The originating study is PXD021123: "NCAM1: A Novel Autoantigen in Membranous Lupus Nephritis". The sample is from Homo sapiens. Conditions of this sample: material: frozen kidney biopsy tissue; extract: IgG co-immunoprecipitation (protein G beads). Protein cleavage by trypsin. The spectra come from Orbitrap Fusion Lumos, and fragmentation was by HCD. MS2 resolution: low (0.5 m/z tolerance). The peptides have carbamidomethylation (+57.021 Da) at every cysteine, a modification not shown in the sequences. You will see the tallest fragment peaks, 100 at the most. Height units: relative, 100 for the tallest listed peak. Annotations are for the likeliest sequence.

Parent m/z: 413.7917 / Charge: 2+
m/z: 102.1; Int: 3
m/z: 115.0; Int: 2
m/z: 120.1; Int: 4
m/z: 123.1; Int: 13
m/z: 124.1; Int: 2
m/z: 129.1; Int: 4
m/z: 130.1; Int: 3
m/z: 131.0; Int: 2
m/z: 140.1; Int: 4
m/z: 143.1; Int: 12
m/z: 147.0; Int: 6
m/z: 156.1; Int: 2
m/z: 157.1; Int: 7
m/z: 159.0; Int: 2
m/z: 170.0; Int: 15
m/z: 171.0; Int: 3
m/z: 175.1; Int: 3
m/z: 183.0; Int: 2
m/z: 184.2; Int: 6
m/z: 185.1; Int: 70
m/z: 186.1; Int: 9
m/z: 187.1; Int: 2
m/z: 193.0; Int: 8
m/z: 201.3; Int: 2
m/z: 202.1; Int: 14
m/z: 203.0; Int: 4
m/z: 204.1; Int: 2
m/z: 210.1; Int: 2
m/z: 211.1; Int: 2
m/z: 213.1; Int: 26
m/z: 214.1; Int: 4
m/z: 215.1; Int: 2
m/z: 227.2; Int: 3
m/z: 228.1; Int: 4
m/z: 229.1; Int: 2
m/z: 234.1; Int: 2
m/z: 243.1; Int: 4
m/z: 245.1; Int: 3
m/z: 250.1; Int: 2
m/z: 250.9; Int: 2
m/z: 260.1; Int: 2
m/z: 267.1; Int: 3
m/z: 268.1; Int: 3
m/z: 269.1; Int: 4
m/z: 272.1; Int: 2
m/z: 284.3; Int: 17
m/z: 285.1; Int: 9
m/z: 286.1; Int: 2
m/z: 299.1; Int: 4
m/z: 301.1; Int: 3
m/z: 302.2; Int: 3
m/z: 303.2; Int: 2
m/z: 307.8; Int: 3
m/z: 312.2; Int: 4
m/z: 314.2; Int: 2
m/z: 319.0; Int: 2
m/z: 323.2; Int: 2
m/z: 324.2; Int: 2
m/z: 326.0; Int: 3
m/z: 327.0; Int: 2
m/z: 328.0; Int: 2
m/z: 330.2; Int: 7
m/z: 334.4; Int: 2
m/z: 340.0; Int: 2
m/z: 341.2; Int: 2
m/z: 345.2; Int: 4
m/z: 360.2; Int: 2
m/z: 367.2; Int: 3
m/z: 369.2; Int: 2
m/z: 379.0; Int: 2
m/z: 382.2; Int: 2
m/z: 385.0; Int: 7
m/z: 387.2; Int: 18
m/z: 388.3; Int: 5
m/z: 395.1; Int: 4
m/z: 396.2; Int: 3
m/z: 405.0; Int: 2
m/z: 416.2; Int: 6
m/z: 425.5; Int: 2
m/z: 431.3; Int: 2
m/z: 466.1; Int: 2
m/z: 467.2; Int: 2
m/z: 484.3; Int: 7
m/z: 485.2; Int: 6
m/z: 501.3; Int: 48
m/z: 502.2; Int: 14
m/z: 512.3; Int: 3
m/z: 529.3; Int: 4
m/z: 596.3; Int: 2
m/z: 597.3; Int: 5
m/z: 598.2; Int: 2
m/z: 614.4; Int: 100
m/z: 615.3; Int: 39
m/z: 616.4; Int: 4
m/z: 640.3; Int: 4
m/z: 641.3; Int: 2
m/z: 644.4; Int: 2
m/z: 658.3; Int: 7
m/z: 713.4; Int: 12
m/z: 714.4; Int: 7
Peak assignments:
129.1  y1-H2O
147.0  y1
185.1  a2
213.1  b2
484.3  y4-NH3
501.3  y4
502.2  y4 M+1
597.3  y5-NH3
598.2  y5-NH3 M+1
614.4  y5
615.3  y5 M+1
713.4  y6
714.4  y6 M+1
Putative peptide: IVLLLQK
Conf.: 45%
Other possibilities: LVLLLQK (prob. 45%)
I/L variants: identical fragment masses.
Precursor neutral mass: 825.569 Da